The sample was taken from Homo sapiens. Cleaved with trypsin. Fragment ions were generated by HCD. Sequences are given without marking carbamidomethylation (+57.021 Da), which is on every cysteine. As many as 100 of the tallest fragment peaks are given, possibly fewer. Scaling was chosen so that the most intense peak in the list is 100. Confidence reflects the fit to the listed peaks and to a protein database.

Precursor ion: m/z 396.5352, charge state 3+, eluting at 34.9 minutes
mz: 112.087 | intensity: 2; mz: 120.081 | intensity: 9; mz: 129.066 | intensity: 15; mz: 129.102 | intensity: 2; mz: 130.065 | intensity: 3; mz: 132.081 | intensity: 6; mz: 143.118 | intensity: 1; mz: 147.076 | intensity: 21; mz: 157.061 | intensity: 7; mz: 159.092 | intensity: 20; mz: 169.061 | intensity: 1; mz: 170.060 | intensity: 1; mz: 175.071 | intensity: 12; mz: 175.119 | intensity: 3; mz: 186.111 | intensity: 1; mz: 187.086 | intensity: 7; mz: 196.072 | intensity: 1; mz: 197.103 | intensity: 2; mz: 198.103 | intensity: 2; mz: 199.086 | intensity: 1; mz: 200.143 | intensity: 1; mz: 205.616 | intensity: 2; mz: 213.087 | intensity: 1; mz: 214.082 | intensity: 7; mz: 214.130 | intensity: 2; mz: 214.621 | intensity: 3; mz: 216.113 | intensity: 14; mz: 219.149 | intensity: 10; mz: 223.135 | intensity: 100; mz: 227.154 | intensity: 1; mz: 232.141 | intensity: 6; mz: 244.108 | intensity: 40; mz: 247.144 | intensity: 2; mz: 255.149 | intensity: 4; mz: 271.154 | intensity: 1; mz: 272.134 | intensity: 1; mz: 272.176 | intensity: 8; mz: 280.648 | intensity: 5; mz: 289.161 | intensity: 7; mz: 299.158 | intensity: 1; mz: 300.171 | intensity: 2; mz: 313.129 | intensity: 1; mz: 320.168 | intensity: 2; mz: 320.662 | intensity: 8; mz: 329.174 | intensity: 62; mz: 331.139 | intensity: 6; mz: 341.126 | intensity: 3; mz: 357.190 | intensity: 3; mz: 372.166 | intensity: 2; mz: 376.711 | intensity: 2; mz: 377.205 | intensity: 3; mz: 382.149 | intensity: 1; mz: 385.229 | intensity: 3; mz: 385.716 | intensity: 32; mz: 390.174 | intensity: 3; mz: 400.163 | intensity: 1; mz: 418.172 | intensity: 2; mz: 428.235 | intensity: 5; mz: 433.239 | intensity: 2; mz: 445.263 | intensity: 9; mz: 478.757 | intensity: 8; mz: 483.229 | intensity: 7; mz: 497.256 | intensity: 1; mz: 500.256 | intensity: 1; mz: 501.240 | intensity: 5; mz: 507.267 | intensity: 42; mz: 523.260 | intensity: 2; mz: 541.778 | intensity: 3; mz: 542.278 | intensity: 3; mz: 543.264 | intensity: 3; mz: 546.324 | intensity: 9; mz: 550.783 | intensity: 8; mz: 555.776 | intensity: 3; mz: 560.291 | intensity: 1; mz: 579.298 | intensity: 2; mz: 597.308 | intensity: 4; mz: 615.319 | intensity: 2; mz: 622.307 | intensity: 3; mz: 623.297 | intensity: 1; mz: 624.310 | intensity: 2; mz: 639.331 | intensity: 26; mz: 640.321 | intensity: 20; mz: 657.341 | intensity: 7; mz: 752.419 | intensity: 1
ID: SSGWIPDGRGR [0.99]
Molecular formula: C50H78N18O16
Mass error: -0.5 ppm
Matched intensity: 81%
Taxon: Homo sapiens
Measured neutral mass: 1186.584 Da
Peaks accounted for:
- y4²⁺, 223.135
- y6²⁺, 329.174
- y9²⁺, 507.267
- int. GW, 244.108
- y7²⁺, 385.716
- y6-H2O, 639.331
- a2, 147.076
- immonium W, 159.092
- y6-NH3, 640.321
- int. GW-CO, 216.113
- b2, 175.071
- y4, 445.263
- y8²⁺, 478.757
- y10²⁺, 550.783
- int. WI-CO, 272.176
- y6-NH3²⁺, 320.662
- int. PDGRG, 483.229
- b2-H2O, 157.061
- b3-H2O, 214.082
- y6, 657.341
- int. SGW, 331.139
- y2, 232.141
- y4-NH3, 428.235
- y5²⁺, 280.648
- y4-NH3²⁺, 214.621
- y5-H2O, 542.278
- y5-NH3, 543.264
- y1, 175.119
- y7-NH3²⁺, 377.205
- y10-H2O²⁺, 541.778
- a4, 390.174
- int. GWI, 357.190
- y7-H2O²⁺, 376.711
- y6-H2O²⁺, 320.168
- b4, 418.172
- immonium R-NH3, 112.087
- y2-H2O, 214.130
- int. WI, 300.171
- y5-NH3²⁺, 272.134
- int. SGW-H2O, 313.129
- int. PD, 213.087
- y5, 560.291
- y3-NH3²⁺, 186.111
- y7-H2O, 752.419
- b4-H2O, 400.163